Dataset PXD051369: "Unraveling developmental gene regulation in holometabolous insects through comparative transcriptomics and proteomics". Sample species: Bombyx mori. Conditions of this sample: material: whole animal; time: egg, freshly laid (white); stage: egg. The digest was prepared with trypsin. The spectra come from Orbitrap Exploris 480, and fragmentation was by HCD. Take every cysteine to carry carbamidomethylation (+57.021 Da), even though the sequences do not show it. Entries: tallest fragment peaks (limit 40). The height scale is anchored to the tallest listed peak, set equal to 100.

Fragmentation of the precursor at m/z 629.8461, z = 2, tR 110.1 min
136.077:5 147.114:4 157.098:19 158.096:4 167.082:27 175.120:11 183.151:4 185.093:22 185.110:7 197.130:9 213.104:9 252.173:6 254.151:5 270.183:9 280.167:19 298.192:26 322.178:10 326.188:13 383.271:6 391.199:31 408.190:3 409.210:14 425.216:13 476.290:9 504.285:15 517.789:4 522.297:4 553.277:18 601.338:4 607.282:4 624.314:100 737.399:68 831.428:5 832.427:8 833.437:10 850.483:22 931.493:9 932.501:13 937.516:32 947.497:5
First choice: [Glu->pyro-Glu]-ELPSLIAQSYR
Est. probability: 0.75
Neutral mass: 1257.678 Da
Fragment ions: 136.077 is immonium Y; 157.098 is int. PS-CO; 167.082 is int. PS-H2O; 175.120 is y1; 185.093 is int. PS; 197.130 is a2; 322.178 is b3; 391.199 is b4-H2O; 408.190 is y3-NH3; 409.210 is b4; 425.216 is y3; 504.285 is b5-H2O; 517.789 is y9^2; 522.297 is b5; 553.277 is y4; 607.282 is y5-NH3; 624.314 is y5; 737.399 is y6; 850.483 is y7; 937.516 is y8